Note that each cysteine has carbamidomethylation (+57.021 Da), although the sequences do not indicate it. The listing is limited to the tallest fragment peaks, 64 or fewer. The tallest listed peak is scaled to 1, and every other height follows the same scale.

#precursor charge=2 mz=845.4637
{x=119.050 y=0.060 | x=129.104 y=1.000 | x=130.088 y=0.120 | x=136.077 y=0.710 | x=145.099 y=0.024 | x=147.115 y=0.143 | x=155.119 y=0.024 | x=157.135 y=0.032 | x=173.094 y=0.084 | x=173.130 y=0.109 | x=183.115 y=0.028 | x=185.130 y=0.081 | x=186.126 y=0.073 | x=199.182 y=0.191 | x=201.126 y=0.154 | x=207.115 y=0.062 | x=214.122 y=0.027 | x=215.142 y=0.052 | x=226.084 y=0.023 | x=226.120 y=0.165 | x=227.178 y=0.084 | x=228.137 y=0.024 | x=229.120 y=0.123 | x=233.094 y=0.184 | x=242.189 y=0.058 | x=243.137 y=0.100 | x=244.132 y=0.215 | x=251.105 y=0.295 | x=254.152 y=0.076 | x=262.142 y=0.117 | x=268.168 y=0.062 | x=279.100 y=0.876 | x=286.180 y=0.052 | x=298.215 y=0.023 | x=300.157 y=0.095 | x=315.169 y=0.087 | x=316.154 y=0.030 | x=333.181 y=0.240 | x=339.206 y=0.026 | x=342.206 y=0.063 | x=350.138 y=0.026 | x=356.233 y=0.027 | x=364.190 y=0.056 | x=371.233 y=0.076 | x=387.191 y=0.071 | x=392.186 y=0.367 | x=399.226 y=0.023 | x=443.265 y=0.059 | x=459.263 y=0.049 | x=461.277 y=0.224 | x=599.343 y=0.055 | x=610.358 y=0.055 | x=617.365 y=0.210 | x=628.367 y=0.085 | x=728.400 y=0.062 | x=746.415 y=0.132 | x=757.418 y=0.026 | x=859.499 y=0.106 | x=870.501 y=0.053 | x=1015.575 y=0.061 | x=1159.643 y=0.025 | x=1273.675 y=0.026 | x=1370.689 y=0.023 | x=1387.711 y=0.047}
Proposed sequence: none found
Precursor neutral mass: 1688.913 Da

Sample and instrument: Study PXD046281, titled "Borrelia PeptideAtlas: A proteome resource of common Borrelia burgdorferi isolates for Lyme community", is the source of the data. Sample from Borreliella burgdorferi. Sample details: strain: B31; time: stationary phase; method: Q Exactive.